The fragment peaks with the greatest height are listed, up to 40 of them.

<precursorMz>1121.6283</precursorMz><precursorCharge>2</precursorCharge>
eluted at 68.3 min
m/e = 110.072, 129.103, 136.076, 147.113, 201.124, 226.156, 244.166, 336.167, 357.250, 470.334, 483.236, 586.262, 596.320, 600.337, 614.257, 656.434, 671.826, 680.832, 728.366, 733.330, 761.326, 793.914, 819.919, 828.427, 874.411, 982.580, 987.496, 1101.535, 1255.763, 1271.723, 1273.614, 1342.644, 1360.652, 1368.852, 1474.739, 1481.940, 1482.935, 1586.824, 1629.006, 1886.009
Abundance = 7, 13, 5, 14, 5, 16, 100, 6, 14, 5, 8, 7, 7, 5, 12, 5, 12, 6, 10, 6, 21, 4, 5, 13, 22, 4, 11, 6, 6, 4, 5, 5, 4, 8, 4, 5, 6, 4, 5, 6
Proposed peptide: YDPTHFILNTASLLSVLIPK, 99%
Modified residues: none
Mass error: +0.5 ppm
Backbone bonds with an ion: 13 of 19
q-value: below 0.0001
Taxon: Homo sapiens
Measured neutral mass: 2241.242 Da
Order not shown by the fragments: Y1-D2, P3-H5, T10-A11, S15-V16
Identified fragments: y1 +K 147.113, y2 +P 244.166, y3 +I 357.250, y4 +L 470.334, y6 +SV 656.434, y12 1255.763, y13 +L 1368.852, y14 +I 1481.940, y15 +F 1629.006, y18++ +PTH 982.580, b5 614.257, b6 +F 761.326, b7 +I 874.411, b8 +L 987.496, b9 +N 1101.535, b11 +TA 1273.614, b12 +S 1360.652, b12++ 680.832, b14 +LL 1586.824, b14++ 793.914, b17 +SVL 1886.009, y1-H2O 129.103, y2-H2O 226.156, b12-H2O 1342.644, b12-H2O++ 671.826, b13-H2O++ 728.366, b15-H2O++ 828.427, a5 586.262, a6 733.330, int SL 201.124, int PTH 336.167, int PTHF 483.236, int PTHFI 596.320, imm. H 110.072, imm. Y 136.076, y14 M+1 1482.935

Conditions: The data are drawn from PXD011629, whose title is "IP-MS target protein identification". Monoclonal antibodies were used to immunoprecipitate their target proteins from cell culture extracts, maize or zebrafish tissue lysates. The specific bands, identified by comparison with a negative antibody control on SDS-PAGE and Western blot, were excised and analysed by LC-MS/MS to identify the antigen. Conditions of this sample: material: SDS-PAGE gel band of immunoprecipitate; treatment: immunoprecipitation with monoclonal antibody; extract: antibody pull-down, in-gel digest. Protein digestion was performed with trypsin. Spectra were acquired by HCD fragmentation.